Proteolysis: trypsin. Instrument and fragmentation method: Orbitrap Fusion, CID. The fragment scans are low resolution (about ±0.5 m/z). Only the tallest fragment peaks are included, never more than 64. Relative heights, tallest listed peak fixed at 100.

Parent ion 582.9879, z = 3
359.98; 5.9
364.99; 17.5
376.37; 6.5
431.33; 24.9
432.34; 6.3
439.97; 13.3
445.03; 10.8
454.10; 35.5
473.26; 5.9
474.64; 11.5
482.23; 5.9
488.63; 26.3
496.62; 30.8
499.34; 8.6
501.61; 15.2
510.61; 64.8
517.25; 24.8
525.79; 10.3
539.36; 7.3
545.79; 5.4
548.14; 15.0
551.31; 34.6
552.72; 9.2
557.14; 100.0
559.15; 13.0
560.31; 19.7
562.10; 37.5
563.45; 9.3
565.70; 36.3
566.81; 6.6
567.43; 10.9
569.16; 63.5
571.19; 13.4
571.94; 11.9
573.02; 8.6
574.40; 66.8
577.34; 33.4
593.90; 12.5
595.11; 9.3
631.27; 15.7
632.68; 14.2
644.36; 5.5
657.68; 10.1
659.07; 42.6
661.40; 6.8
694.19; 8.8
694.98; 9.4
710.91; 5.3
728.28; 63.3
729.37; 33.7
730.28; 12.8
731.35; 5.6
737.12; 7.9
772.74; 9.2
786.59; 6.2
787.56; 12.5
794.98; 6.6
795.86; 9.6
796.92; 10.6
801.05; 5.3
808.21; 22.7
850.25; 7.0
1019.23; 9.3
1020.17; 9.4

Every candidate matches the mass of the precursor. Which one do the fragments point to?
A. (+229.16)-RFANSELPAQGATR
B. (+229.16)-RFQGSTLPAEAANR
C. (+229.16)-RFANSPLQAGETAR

B. Number of matched b and y ions: 4 for A, 16 for B and 3 for C.

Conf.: almost certain
Labelled peaks: y7(2+) 364.99 | y4 431.33 | y4 iso1 432.34 | b6(2+) 454.10 | b7(2+) 510.61 | b8(2+) 559.15 | y5 560.31 | prec-H2O(3+) 577.34 | y6 631.27 | b3-NH3 644.36 | b10(2+) 659.07 | b3 661.40 | y7 728.28 | y7 iso1 729.37